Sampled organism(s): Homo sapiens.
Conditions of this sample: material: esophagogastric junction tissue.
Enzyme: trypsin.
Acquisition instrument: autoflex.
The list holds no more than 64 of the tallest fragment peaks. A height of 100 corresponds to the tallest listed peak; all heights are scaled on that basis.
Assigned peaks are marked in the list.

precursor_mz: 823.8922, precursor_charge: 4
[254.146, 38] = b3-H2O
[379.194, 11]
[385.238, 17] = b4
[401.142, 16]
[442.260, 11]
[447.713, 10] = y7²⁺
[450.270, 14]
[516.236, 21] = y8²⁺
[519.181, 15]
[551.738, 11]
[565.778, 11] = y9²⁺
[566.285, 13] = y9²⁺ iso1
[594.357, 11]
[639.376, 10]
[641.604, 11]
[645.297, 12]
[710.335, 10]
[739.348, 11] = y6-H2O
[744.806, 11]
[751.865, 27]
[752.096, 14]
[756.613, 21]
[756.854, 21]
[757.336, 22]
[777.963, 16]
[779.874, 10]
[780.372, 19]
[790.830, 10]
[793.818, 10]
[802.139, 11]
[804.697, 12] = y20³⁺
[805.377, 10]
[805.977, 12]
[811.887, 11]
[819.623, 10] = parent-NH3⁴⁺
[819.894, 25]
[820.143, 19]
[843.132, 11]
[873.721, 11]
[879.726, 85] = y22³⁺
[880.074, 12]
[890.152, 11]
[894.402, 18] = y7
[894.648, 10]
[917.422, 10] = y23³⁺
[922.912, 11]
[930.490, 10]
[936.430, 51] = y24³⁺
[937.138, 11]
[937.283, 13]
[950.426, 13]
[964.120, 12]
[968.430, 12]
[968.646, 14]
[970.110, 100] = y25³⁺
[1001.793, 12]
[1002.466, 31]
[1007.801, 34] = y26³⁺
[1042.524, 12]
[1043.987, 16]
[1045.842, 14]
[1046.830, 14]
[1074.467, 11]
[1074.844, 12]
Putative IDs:
1) ASLLTGLPQHQN[Deamidated]GMYGLHQDVHHFNSFDK [50%]
2) ASLLTGLPQHQNGMYGLHQ[Deamidated]DVHHFNSFDK [10%]
3) ASLLTGLPQHQNGMYGLHQDVHHFNSFDK isolated at M+1 [10%]
4) something else [30%]
Measured neutral mass: 3291.540 Da